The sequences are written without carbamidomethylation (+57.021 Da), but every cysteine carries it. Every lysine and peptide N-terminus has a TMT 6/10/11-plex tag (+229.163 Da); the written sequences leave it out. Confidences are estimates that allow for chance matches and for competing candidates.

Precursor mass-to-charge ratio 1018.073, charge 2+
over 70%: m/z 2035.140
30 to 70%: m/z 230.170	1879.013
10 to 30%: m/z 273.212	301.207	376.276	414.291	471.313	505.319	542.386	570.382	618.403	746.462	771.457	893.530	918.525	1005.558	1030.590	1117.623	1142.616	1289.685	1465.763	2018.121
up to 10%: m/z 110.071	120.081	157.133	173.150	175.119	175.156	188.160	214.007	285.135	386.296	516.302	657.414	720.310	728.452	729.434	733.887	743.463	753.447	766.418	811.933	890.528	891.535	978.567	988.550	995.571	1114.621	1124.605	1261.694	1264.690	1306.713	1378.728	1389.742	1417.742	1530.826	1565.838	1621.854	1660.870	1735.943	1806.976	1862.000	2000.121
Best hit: ALGVSNFSHFQIEK
Conf.: confident, 99%
Modified residues: only the fixed ones | Matched intensity: 82% | Backbone bonds with an ion: 13 of 13 | Protein match: Aldo-keto reductase family 1 member B10 (AKR1B10, O60218) | Location: 156-169 | Measured neutral mass: 2034.131 Da
Labelled peaks: immonium H = 110.07 | immonium F = 120.08 | tag ion = 230.17 | a1 = 273.21 | HF internal = 285.14 | b1 = 301.21 | y1 = 376.28 | a2 = 386.30 | b2 = 414.29 | b3 = 471.31 | y2 = 505.32 | a4 = 542.39 | b4 = 570.38 | y3 = 618.40 | b5 = 657.41 | y4-H2O = 728.45 | y4-NH3 = 729.43 | a6 = 743.46 | y4 = 746.46 | b6-H2O = 753.45 | b6 = 771.46 | a7 = 890.53 | y5 = 893.53 | b7 = 918.53 | b8 = 1005.56 | y6 = 1030.59 | a9 = 1114.62 | y7 = 1117.62 | b9-H2O = 1124.61 | b9 = 1142.62 | a10 = 1261.69 | y8 = 1264.69 | b10 = 1289.69 | y9 = 1378.73 | a11 = 1389.74 | b11 = 1417.74 | y10 = 1465.76 | b12 = 1530.83 | y12 = 1621.85 | parent = 2035.14

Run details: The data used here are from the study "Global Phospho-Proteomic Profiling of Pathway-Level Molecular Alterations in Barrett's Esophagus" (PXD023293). The sample was sourced from Homo sapiens. Biopsies lysed in 8 M urea, homogenized, reduced/alkylated, trypsin digested, TMT-11plex labelled and pooled; offline reverse-phase fractionation (discovery cohort); TiO2 phosphopeptide enrichment; Easy nLC 1200 nanoflow LC on Q Exactive HF-X, HCD; MaxQuant search. Conditions of this sample: material: esophageal biopsy; multiplexed: Barrett's esophagus, paired adjacent normal and non-Barrett's control biopsies. Protein cleavage by trypsin. Acquisition instrument: Q Exactive HF-X. The peak lists were processed by MaxQuant, which moves fragments of known charge to their 1+ m/z.